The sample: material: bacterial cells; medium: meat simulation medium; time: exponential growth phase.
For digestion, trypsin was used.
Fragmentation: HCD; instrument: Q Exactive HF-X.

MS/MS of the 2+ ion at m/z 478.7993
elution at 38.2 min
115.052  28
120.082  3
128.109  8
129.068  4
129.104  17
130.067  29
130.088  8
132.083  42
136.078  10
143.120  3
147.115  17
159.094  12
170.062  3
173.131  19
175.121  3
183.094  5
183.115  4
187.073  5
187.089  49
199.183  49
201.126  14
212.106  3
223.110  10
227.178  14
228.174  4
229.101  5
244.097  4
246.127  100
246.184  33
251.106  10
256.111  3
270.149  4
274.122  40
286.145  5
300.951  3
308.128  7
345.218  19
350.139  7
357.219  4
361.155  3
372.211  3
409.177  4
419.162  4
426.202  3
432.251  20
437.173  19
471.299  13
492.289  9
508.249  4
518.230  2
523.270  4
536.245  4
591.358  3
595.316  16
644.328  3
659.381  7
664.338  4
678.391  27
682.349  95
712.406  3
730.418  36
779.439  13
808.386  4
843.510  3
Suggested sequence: LIASTPNLK
Chance of being right: 99%
Modifications: none | Formula: C43H77N11O13 | Calculated mass: 955.5702 Da | Mass error: +14.4 ppm | Share of listed intensity explained: 19% | Bonds covered: 5 of 8 | Protein: DUF2087 domain-containing protein (RAK27_06820, A0AAW9K4S4) | Protein's organism: Carnobacterium maltaromaticum | Measured neutral mass: 955.584 Da
Explained peaks: [(147.115, "y1"), (471.299, "y4"), (659.381, "y6"), (730.418, "y7"), (843.510, "y8"), (227.178, "b2"), (129.104, "y1-18"), (130.088, "y1-17"), (357.219, "y3-17"), (712.406, "y7-18"), (199.183, "a2")]
Apparently also in the isolation window: SWSYGEVK/2 at m/z 478.24, with y2 246.184, b2 274.122, b3 361.155, y4 432.251, y5 595.316, y6 682.349